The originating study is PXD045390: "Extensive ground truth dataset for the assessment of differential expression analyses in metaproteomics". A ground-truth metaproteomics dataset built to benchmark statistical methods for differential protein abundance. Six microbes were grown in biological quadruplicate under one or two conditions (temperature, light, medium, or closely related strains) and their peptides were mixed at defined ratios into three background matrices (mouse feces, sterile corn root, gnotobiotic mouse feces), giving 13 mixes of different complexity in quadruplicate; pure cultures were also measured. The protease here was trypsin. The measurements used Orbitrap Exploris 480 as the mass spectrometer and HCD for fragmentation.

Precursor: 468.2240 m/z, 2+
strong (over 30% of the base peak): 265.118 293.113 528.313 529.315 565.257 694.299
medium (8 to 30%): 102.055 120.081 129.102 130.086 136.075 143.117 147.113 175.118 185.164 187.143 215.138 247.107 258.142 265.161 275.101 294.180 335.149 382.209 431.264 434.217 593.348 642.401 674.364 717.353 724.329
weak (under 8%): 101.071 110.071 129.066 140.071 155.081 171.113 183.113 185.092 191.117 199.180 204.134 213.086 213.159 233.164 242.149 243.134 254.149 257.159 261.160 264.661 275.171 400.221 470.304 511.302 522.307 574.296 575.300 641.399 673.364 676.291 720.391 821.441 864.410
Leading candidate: AGLEMVC[Carbamidomethyl]R
Confidence: almost certain, 99%
Modifications: carbamidomethylation on C7 | Molecular formula: C37H66N12O12S2 | Explained intensity: 18% | Bonds covered: 7 of 7 | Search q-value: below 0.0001 | Neutral mass: 934.433 Da | Stretches of unproven order: none
Interpreted peaks:
101.07	a2
102.06	imm(E)
129.07	b2
175.12	y1
242.15	b3
335.15	y2
434.22	y3
565.26	y4
676.29	y5-H2O
694.30	y5
864.41	y7